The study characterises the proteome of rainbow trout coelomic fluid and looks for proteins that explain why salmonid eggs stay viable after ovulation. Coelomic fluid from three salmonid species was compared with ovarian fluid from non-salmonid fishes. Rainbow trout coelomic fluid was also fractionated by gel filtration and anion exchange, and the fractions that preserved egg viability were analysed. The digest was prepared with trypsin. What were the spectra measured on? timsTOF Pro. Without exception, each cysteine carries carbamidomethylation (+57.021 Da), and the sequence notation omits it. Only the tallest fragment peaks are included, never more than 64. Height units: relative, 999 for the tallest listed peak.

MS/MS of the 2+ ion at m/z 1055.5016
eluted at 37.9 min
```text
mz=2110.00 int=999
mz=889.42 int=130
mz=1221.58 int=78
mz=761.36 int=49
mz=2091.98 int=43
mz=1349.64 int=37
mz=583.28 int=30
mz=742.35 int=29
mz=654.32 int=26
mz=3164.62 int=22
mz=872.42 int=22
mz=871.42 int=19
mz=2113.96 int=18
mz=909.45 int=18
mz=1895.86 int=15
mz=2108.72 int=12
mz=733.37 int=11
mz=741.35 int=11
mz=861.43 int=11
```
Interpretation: LTSSDTGVGAPASGPASAGSYTR (prob. 90%)
Calculated monoisotopic mass: 2108.9974 Da | Precursor error: -4.2 ppm | Matched intensity: 92% | Cleavages seen: 7 of 22 | Order not shown by the fragments: L1-T2, S3-V8, G9-A10, P11-G14, P15-A16, G19-R23
Fragment annotation: {"583.28": "y5", "654.32": "y6", "733.37": "a8", "741.35": "y7", "761.36": "b8", "861.43": "a10", "871.42": "b10-H2O", "872.42": "b10-H2O isotope", "889.42": "b10", "909.45": "y9", "1221.58": "y13", "1349.64": "y15", "1895.86": "y21", "2110.00": "precursor"}